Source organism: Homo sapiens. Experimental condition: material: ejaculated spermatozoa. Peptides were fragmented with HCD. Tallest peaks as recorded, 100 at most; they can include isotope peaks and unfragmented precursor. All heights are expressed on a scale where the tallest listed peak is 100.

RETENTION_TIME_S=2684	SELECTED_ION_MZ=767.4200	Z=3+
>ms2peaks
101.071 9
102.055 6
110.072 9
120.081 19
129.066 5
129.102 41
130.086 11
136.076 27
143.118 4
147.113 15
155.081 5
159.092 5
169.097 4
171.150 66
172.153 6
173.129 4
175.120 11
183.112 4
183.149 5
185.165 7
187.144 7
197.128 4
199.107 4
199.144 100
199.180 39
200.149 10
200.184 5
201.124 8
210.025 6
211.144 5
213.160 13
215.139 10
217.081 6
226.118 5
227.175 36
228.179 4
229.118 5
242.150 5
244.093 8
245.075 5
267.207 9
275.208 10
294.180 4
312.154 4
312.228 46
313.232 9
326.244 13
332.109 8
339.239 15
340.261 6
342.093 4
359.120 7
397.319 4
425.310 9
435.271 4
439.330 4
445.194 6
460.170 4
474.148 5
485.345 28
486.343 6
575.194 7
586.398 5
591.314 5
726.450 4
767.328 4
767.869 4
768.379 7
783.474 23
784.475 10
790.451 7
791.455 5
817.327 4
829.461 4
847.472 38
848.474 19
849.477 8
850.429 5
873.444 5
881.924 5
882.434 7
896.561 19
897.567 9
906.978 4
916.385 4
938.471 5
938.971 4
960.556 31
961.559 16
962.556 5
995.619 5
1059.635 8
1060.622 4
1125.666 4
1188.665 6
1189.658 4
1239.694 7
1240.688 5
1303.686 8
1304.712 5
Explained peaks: {"147.113": "y1 +K", "275.208": "y2 +K", "485.345": "y4 +PL", "586.398": "y5 +T", "790.451": "y7 +GM[Oxidation]", "847.472": "y8 +G", "960.556": "y9 +L", "1059.635": "y10 +V", "1188.665": "y11 +E", "1303.686": "y12 +D", "881.924": "y16++", "938.471": "y17++ +L", "199.144": "b2 +VV", "312.228": "b3 +L", "425.310": "b4 +L", "129.102": "y1-H2O", "130.086": "y1-NH3", "726.450": "y7-CH4SO", "783.474": "y8-CH4SO", "829.461": "y8-H2O", "896.561": "y9-CH4SO", "995.619": "y10-CH4SO", "1239.694": "y12-CH4SO", "171.150": "a2", "397.319": "a4", "183.149": "int(PL-CO)", "185.165": "int(VL-CO)", "187.144": "int(LT-CO)", "197.128": "int(LT-H2O)", "199.107": "int(TP)", "199.180": "int(LL-CO)", "201.124": "int(EV-CO)", "211.144": "int(PL)", "213.160": "int(VL)", "215.139": "int(LT)", "217.081": "int(TD)", "227.175": "int(LL)", "229.118": "int(EV)", "244.093": "int(DQ)", "245.075": "int(DE)", "326.244": "int(VLL)", "332.109": "int(TDD)", "339.239": "int(PLK)", "340.261": "int(LLL)", "359.120": "int(DDQ)", "439.330": "int(VLLL)", "445.194": "int(LTDD)", "460.170": "int(TDDQ)", "474.148": "int(DDQD)", "101.071": "imm Q", "102.055": "imm E", "172.153": "a2 13C", "200.149": "b2 13C", "200.184": "int(LL-CO) 13C", "228.179": "int(LL) 13C", "313.232": "b3 13C", "784.475": "y8-CH4SO 13C", "791.455": "y7 13C", "848.474": "y8 13C", "849.477": "y8 13C2", "897.567": "y9-CH4SO 13C", "938.971": "y17++ 13C", "961.559": "y9 13C", "962.556": "y9 13C2", "1189.658": "y11 13C", "1240.688": "y12-CH4SO 13C"}
Interpretation: VVLLLTDDQDEVLGGM[Oxidation]TPLKK 99%
Modified residues: oxidation on M16 | Elemental formula: C101H174N24O34S | Error: +1.6 ppm | Bonds covered: 14 of 20 | Protein's organism: Homo sapiens | Observed mass: 2299.238 Da